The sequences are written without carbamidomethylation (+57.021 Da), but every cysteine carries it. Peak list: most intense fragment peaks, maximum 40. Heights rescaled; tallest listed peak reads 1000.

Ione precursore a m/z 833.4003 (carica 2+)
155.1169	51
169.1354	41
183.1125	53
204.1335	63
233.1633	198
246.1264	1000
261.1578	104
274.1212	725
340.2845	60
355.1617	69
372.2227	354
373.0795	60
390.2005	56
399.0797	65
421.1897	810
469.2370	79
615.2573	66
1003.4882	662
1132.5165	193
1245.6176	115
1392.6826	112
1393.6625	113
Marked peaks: 204.1335 (y2 +GK), 372.2227 (y4 +PA), 1003.4882 (y9), 1132.5165 (y10 +E), 1245.6176 (y11 +I), 1392.6826 (y12 +F), 274.1212 (b2 +CL), 421.1897 (b3 +F), 469.2370 (y5-17), 246.1264 (a2), 233.1633 (internal LF-28), 261.1578 (internal LF), 355.1617 (internal PEQ), 390.2005 (internal FIE)
Likeliest peptide: CLFIEPEQYNPAGK
Assignment confidence: 90%
Elemental formula: C75H112N18O23S; Calculated monoisotopic mass: 1664.7868 Da; Precursor mass error: -0.5 ppm; Bond coverage: 6 of 13; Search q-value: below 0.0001; Protein: Phosphoenolpyruvate carboxykinase (ATP) (pckA, Q9HTZ7); Order not shown by the fragments: C1-L2, P6-N10, P11-A12, G13-K14

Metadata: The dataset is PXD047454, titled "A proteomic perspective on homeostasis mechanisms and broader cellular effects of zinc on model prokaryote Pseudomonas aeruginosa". Species of origin: Pseudomonas aeruginosa PAO1. The sample: material: cells; medium: M9 minimal medium; time: 16 h (mid-log phase). Peptides were produced with trypsin as the protease. The instrument in this experiment was Q Exactive.